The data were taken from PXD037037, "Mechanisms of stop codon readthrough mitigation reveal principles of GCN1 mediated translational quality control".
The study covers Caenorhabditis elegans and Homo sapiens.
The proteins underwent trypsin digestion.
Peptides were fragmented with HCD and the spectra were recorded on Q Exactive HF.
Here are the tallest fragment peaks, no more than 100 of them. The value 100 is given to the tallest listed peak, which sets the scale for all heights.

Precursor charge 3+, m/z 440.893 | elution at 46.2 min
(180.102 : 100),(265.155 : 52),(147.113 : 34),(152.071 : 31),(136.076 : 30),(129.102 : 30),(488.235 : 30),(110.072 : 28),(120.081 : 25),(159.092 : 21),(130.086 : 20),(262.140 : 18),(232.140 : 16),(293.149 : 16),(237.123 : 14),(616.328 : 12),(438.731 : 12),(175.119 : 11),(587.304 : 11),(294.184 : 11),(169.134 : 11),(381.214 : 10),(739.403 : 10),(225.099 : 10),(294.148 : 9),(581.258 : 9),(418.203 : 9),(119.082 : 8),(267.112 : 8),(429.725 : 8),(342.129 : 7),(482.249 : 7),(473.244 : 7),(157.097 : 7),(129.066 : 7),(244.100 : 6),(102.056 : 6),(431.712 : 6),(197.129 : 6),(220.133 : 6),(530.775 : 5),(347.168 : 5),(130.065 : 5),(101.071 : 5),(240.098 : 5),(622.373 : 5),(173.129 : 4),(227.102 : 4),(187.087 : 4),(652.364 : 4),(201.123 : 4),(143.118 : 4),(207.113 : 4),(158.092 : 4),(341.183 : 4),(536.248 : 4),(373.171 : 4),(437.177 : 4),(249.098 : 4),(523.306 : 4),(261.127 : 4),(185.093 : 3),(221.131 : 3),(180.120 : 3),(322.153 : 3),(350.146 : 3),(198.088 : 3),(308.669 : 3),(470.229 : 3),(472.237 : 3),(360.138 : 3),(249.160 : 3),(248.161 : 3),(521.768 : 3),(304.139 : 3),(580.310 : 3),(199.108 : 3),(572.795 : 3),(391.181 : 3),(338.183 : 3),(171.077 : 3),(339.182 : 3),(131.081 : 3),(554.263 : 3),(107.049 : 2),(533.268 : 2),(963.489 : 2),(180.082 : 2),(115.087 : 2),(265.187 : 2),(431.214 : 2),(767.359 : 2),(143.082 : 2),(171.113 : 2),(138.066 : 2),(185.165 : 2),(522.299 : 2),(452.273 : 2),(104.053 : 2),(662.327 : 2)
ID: LM(+15.99)PSHSATVSFK
ID confidence: 99%
Also possible: n/a
Modified residues: oxidation on M2 | Calculated mass: 1319.6544 Da | Explained intensity: 27% | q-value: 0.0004 | From protein: Uncharacterized integrin beta-like protein C05D9.3 (C05D9.3, Q9GYK2) | Measured neutral mass: 1319.657 Da
Peak labels:
- y1, 147.11
- y1-H2O, 129.10
- immonium H, 110.07
- immonium F, 120.08
- y1-NH3, 130.09
- y8 2+, 438.73
- y2, 294.18
- y3, 381.21
- y7, 739.40
- y8-H2O 2+, 429.73
- y9 2+, 482.25
- y9-H2O 2+, 473.24
- b2-CH4SO, 197.13
- y10 2+, 530.78
- y6, 652.36
- b2, 261.13
- internal PSH, 322.15
- y10-H2O 2+, 521.77
- internal PSH-H2O, 304.14
- y9, 963.49
- immonium M, 104.05